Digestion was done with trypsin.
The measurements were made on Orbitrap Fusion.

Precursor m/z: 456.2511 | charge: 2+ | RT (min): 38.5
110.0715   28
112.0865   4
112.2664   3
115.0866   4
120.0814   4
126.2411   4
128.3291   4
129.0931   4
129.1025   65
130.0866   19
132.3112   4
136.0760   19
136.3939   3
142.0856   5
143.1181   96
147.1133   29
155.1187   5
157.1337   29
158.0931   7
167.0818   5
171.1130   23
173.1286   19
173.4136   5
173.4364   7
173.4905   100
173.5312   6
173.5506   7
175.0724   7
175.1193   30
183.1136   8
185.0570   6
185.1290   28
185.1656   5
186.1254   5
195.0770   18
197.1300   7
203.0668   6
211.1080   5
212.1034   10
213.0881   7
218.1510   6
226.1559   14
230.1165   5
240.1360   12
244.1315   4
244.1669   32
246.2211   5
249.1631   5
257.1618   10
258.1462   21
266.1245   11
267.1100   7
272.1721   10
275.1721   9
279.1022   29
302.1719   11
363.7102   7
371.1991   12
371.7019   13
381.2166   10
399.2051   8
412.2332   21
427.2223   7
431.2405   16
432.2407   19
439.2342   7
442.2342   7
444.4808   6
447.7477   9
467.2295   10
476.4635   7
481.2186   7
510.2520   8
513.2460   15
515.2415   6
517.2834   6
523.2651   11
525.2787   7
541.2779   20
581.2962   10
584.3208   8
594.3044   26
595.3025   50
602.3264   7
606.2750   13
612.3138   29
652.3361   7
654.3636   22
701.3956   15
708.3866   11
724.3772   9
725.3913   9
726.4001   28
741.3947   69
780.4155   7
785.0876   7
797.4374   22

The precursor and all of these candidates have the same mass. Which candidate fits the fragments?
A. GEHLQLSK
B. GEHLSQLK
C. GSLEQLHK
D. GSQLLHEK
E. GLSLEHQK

Candidate E. A count of matched b and y ions gives 1 for A, 1 for B, 4 for C, 1 for D and 9 for E.

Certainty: confident
Peak assignments: {"imm. H": 110.0715, "y1-H2O": 129.1025, "y1-NH3": 130.0866, "a2": 143.1181, "y1": 147.1133, "b2": 171.1130, "b3-H2O": 240.1360, "y2-H2O": 257.1618, "b3": 258.1462, "y2": 275.1721, "y6(2+)": 371.1991, "y3": 412.2332, "prec-NH3(2+)": 447.7477, "int SLEH": 467.2295, "y4-H2O": 523.2651, "y4": 541.2779, "y5": 654.3636, "y6-NH3": 724.3772, "y6": 741.3947}